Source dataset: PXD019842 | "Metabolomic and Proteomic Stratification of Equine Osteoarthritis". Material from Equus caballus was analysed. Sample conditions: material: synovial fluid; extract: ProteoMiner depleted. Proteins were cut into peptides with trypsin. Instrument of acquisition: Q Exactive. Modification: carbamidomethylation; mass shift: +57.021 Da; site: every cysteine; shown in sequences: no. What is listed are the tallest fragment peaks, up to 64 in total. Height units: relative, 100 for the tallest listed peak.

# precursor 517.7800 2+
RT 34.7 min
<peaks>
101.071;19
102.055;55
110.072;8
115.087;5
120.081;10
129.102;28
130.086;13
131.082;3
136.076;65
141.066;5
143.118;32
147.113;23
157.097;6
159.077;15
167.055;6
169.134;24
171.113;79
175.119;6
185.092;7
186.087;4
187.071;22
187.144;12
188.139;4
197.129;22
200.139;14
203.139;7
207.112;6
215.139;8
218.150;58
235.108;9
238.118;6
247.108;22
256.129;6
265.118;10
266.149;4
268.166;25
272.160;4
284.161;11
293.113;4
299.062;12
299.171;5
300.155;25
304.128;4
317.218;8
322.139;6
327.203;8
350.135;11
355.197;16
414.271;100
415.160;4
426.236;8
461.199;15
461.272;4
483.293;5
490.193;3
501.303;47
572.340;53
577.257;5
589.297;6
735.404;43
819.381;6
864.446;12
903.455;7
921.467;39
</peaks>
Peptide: LGQ(+0.98)YASPVAK
Conf.: 99%
Formula: C47H75N11O15 | Precursor mass error: +1.0 ppm | Explained intensity: 78% | Bond coverage: 9 of 9 | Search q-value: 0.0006 | Source protein: C4a anaphylatoxin (LOC100059239, A0A9L0R7H5) | Protein positions: 691-700 | Taxon: Equus caballus | Precursor neutral mass: 1033.545 Da | Order not shown by the fragments: none
Peak identities:
| m/z | ion |
|---|---|
| 414.271 | y4+ |
| 171.113 | b2+ |
| 136.076 | imm Y |
| 218.150 | y2+ |
| 572.340 | y6+ |
| 501.303 | y5+ |
| 735.404 | y7+ |
| 921.467 | y9+ |
| 143.118 | a2+ |
| 129.102 | y1-H2O+ |
| 268.166 | int. PVA |
| 300.155 | b3+ |
| 169.134 | int. PV-CO |
| 147.113 | y1+ |
| 187.071 | int. GQ(+0.98) |
| 197.129 | int. PV |
| 355.197 | int. ASPV |
| 159.077 | int. AS |
| 200.139 | y2-H2O+ |
| 130.086 | y1-NH3+ |
| 864.446 | y8+ |
| 284.161 | int. SPV |
| 350.135 | int. GQ(+0.98)Y |
| 265.118 | int. Q(+0.98)Y-CO |
| 235.108 | int. YA |
| 317.218 | y3+ |
| 185.092 | int. SP |
| 903.455 | y9-H2O+ |
| 322.139 | int. YAS |
| 157.097 | int. SP-CO |
| 238.118 | int. ASP-H2O |
| 207.112 | int. YA-CO |
| 256.129 | int. ASP |
| 483.293 | y5-H2O+ |
| 141.066 | int. AS-H2O |
| 293.113 | int. Q(+0.98)Y |
| 266.149 | int. SPV-H2O |
| 304.128 | int. YAS-H2O |
| 272.160 | a3+ |
| 131.082 | int. AS-CO |